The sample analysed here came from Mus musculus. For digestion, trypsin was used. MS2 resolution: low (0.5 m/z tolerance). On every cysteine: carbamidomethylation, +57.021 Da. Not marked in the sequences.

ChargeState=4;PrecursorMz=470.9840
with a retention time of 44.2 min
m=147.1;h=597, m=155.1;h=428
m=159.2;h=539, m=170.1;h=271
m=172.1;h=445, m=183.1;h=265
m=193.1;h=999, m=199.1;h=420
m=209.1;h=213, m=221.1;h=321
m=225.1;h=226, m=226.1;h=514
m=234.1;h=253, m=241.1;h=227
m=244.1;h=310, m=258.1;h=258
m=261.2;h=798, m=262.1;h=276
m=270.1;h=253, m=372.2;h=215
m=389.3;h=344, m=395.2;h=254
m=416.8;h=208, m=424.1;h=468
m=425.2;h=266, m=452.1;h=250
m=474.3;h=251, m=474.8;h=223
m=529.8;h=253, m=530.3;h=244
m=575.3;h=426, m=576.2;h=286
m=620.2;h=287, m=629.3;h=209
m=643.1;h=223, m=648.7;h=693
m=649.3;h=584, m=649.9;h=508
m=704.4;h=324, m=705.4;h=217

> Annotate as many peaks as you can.
y1 147.1, b2-NH3 155.1, W immonium 159.2, b2 172.1, y2 261.2, y3-NH3 372.2, y3 389.3, y7++ 416.8, y8++ 474.3, y9-H2O++ 529.8, y5 575.3, y10++ 620.2, y11++ 648.7, y6 704.4

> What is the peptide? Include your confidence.
* GNQWVGYEDKESVKNK, very strong

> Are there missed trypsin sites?
Cleavage did not occur after K10 and K14; the total is 2.

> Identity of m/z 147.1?
The ion y1 gives the peak at m/z 147.1; it corresponds to the last residue (K), charge 1+.

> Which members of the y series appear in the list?
y1, y2, y3, y5, y6, y7, y8, y10 and y11.